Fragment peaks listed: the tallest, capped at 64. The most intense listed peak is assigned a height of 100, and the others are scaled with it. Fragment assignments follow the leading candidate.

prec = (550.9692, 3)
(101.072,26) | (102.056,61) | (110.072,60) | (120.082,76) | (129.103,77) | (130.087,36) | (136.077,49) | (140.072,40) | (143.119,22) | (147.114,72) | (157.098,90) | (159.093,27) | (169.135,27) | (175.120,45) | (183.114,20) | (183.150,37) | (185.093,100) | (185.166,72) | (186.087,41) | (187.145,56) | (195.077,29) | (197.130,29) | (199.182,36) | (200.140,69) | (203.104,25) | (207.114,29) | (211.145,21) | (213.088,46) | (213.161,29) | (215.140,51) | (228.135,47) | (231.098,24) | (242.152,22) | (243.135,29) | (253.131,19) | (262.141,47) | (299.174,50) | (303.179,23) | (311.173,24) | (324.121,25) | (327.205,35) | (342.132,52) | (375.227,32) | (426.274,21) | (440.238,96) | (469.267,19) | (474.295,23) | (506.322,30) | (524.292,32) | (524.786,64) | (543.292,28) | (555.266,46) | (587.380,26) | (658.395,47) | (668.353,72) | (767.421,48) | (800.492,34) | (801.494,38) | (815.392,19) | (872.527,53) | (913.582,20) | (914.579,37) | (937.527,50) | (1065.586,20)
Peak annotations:
y1 +R	175.120
y3 +GA	303.179
y4 +H	440.238
y5 +D	555.266
y6 +L	668.353
y7 +V	767.421
y9 +GL	937.527
y9++	469.267
y10 +Q	1065.586
b2 +ET	231.098
y10-H2O++	524.292
y10-NH3++	524.786
b2-H2O	213.088
b3-H2O	342.132
a1	102.056
a2	203.104
internal-IQG	299.174
immonium Q	101.072
immonium H	110.072
Rank 1: ETELIQGLVLDHGAR
P(correct): 99%
Next best: none
Molecular formula: C71H119N21O24
Calculated monoisotopic mass: 1649.8737 Da
Precursor mass error: +7.3 ppm
Explained intensity: 32%
Organism: Candida albicans
Order not fixed by the main ion series: E1-T2, E3-I5, G7-L8, G13-A14

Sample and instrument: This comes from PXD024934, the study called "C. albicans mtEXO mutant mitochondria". Origin (species): Candida albicans. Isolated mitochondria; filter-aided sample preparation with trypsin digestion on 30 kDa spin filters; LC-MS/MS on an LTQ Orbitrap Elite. Sample details: material: isolated mitochondria; extract: FASP trypsin digest. The digest was prepared with trypsin. Peptides were fragmented with HCD and the spectra were recorded on LTQ Orbitrap Elite.